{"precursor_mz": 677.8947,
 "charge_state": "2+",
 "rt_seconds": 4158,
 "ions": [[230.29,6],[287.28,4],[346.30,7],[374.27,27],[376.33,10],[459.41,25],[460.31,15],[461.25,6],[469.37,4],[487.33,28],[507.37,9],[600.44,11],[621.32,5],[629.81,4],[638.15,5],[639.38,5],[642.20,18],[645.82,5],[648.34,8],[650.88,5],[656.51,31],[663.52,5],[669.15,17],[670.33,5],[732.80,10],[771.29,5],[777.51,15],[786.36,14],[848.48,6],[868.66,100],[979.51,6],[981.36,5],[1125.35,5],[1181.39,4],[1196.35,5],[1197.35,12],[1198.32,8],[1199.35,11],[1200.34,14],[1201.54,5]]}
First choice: (+229.16)-GSIPTYMK(+229.16) (confidence 99%)
PTMs: a TMT 6/10/11-plex tag on the N-terminus and a TMT 6/10/11-plex tag on K8
Monoisotopic mass: 1353.7732 Da
Share of listed intensity explained: 50%
Protein match: Serine/threonine-protein kinase 38-like (STK38L, Q9Y2H1)
Fragment annotation: y(1) = 376.33 | y(2) = 507.37 | y(5) = 868.66 | b(1) = 287.28 | b(2) = 374.27 | b(3) = 487.33 | b(6) = 848.48 | b(7) = 979.51 | b(3)-H2O = 469.37 | a(2) = 346.30 | a(3) = 459.41 | precursor-H2O++ = 669.15

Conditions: Sample: Homo sapiens. Recorded for this sample: run type: fraction series; material: hiPSC-derived pancreatic endocrine cells and adult pancreatic islets (mixed in TMT pool); extract: basic pH reversed-phase peptide fraction. The proteins underwent trypsin digestion. Mass spectrometer Orbitrap Fusion, fragmentation CID. Fragment masses are of low resolution, good to about 0.5 m/z.